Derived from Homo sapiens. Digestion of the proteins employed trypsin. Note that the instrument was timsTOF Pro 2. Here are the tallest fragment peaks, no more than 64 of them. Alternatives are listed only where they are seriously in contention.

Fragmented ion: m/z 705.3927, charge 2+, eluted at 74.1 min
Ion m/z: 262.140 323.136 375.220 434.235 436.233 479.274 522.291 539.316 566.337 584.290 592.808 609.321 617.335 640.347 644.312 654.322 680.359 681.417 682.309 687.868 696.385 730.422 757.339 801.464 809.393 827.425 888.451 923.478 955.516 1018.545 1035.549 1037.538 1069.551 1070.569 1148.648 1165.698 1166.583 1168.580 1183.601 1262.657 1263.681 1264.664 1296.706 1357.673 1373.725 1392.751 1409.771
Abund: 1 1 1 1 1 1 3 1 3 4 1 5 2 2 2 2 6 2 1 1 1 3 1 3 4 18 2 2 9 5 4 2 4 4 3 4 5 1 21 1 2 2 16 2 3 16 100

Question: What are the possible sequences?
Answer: LLNNKFASFIDK
Conf.: secure

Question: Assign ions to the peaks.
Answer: 1409.771 p, 1183.601 y10, 827.425 y7, 1296.706 y11, 955.516 y8, 680.359 y6, 1166.583 y10-NH3, 609.321 y5, 1018.545 b9-NH3, 1069.551 y9, 1035.549 b9, 522.291 y4, 801.464 b7, 730.422 b6, 566.337 b5-NH3, 1148.648 b10, 640.347 y11-NH3++, 1263.681 b11, 696.385 p-H2O++, 375.220 y3, 262.140 y2, 436.233 b8-NH3++, 434.235 internal KFAS